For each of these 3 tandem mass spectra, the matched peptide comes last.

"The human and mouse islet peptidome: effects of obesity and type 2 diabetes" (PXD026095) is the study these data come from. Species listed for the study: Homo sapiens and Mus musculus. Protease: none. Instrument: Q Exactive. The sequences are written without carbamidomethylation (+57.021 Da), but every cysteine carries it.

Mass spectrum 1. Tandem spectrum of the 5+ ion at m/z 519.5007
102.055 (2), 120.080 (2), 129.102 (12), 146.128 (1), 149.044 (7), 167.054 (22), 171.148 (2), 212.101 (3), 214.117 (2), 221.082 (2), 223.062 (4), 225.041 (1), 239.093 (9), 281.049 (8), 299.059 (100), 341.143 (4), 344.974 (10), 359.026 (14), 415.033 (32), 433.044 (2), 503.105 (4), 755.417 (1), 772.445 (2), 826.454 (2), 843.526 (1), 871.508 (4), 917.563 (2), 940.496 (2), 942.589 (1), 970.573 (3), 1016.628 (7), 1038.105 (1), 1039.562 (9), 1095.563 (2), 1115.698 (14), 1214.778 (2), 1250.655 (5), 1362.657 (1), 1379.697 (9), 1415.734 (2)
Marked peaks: 102.055: imm(E); 120.080: imm(F); 129.102: y1-NH3; 146.128: y1; 214.117: b3; 341.143: PNE internal; 917.563: y7; 940.496: b10; 1016.628: y8; 1039.562: b11; 1115.698: y9; 1250.655: b13; 1379.697: b14
Peptide call: GGVASGFKHVVPNEVVVQRLFQVK-[-0.9840] - 90%
Calculated monoisotopic mass: 2592.4653 Da
Mass error: +0.7 ppm
Bond coverage: 9 of 23
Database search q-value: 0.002
Observed mass: 2592.467 Da
Residues the ladder does not order: G1-V3, A4-V10, P12-N13, Q18-V23

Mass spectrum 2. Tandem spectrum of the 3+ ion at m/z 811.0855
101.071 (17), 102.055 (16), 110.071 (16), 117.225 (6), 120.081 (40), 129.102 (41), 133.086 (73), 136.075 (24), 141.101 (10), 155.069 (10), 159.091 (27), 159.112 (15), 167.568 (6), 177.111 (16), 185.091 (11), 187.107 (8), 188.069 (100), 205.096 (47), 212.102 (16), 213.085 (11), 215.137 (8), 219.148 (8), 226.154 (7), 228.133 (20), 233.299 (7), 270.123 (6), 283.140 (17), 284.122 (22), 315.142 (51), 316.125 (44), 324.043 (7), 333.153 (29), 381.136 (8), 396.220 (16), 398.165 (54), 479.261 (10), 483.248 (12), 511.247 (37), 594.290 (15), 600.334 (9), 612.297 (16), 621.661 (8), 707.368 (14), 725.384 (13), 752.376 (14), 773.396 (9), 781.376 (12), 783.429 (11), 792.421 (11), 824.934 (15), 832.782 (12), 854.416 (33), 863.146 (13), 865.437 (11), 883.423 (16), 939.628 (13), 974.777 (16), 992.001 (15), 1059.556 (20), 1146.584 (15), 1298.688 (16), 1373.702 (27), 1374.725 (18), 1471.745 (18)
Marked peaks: 101.071: imm(Q); 102.055: imm(E); 120.081: imm(F); 159.091: imm(W); 185.091: a2; 205.096: y1; 213.085: b2; 283.140: PAN internal; 284.122: b3; 315.142: y2-H2O; 316.125: y2-NH3; 333.153: y2; 381.136: b4-NH3; 396.220: PANI internal; 398.165: b4; 511.247: b5; 594.290: b6-H2O; 612.297: b6; 707.368: b7-H2O; 725.384: b7; 854.416: b8; 992.001: b18-NH3++
Peptide call: DPANITLEPMEIRTFLASVQW - 90%
Calculated monoisotopic mass: 2430.2253 Da
Mass error: +3.8 ppm
Bond coverage: 9 of 20
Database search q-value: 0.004
Observed mass: 2430.235 Da
Residues the ladder does not order: D1-P2, P9-V19

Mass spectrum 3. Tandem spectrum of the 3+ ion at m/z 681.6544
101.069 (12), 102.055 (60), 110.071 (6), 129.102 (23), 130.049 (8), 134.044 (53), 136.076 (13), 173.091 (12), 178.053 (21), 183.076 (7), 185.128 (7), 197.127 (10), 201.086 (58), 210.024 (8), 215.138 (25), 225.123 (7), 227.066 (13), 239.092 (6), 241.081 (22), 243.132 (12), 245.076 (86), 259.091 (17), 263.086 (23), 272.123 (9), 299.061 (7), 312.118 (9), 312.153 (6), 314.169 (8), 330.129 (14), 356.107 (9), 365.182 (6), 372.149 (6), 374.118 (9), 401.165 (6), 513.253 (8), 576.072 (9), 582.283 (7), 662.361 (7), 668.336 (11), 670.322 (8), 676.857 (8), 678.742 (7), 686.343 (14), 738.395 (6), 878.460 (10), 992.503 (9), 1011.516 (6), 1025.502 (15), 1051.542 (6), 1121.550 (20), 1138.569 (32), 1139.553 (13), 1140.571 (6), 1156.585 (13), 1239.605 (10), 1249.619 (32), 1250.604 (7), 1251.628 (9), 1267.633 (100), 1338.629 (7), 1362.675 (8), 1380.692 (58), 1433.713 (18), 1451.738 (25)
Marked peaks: 101.069: imm(Q); 102.055: a1; 134.044: y1; 173.091: AE-CO internal; 183.076: AE-H2O internal; 185.128: IA internal; 201.086: AE internal; 215.138: a2; 225.123: b2-H2O; 241.081: EE-H2O internal; 243.132: b2; 245.076: y2-H2O; 259.091: EE internal; 263.086: y2; 272.123: AEA internal; 312.118: EAE-H2O internal; 312.153: b3-H2O; 314.169: IAE internal; 330.129: EAE internal; 372.149: NEQ internal; 374.118: y3-H2O; 401.165: AEAE internal; 582.283: PLNEQ internal; 668.336: b6-H2O; 686.343: b6; 878.460: b8-H2O; 992.503: b9-H2O; 1121.550: b10-H2O; 1139.553: b10; 1249.619: b11-H2O; 1250.604: b11-NH3; 1267.633: b11; 1362.675: b12-H2O; 1380.692: b12; 1433.713: b13-H2O; 1451.738: b13
Peptide call: ELSAERPLNEQIAEAEED - 90%
Calculated monoisotopic mass: 2041.9440 Da
Mass error: -1.3 ppm
Bond coverage: 8 of 17
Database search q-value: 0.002
Observed mass: 2041.941 Da
Residues the ladder does not order: E1-L2, S3-R6, P7-E10, E14-E16